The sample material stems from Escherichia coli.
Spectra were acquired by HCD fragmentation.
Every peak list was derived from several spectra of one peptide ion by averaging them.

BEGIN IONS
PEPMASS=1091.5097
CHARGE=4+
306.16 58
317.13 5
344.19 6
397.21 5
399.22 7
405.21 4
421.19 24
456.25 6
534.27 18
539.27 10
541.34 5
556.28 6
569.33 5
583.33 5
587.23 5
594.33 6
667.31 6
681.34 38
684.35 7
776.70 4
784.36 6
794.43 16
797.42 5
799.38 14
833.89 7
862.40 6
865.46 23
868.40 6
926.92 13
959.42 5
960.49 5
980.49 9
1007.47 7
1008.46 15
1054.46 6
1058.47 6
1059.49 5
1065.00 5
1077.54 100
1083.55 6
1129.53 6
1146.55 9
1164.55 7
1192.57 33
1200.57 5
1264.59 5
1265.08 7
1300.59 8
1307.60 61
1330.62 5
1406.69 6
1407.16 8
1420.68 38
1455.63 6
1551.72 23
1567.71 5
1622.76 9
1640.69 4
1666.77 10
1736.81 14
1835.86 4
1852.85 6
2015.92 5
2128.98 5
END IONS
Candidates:
* IVADGIDDPHFDASNVGEYLQAAEVNAMLDDPDALFIDMR (confidence 0.99)
Mods: none
Molecular formula: C190H288N48O66S2
Calculated monoisotopic mass: 4362.0097 Da
Protein: tRNA uridine(34) hydroxylase (trhO, P24188)
Residues the ladder does not order: I1-D4, P9-N15, Q21-A22, A23-E24, M39-R40
Identified fragments: 306.16 (y2 +MR) | 421.19 (y3 +D) | 534.27 (y4 +I) | 681.34 (y5 +F) | 794.43 (y6 +L) | 865.46 (y7 +A) | 980.49 (y8 +D) | 1077.54 (y9 +P) | 539.27 (y9++) | 1192.57 (y10 +D) | 1307.60 (y11 +D) | 1420.68 (y12 +L) | 1551.72 (y13 +M) | 1622.76 (y14 +A) | 1736.81 (y15 +N) | 1835.86 (y16 +V) | 399.22 (b4) | 456.25 (b5 +G) | 569.33 (b6 +I) | 799.38 (b8 +DD) | 1567.71 (b15) | 784.36 (b15++) | 1666.77 (b16 +V) | 833.89 (b16++) | 862.40 (b17++ +G) | 1852.85 (b18 +E) | 926.92 (b18++) | 2015.92 (b19 +Y) | 1008.46 (b19++) | 2128.98 (b20 +L) | 1065.00 (b20++) | 1164.55 (b22++ +QA) | 1264.59 (b24++ +AE) | 541.34 (a6) | 317.13 (NAM internal) | 397.21 (PDAL internal) | 405.21 (YLQ internal) | 1265.08 (b24++ 13C)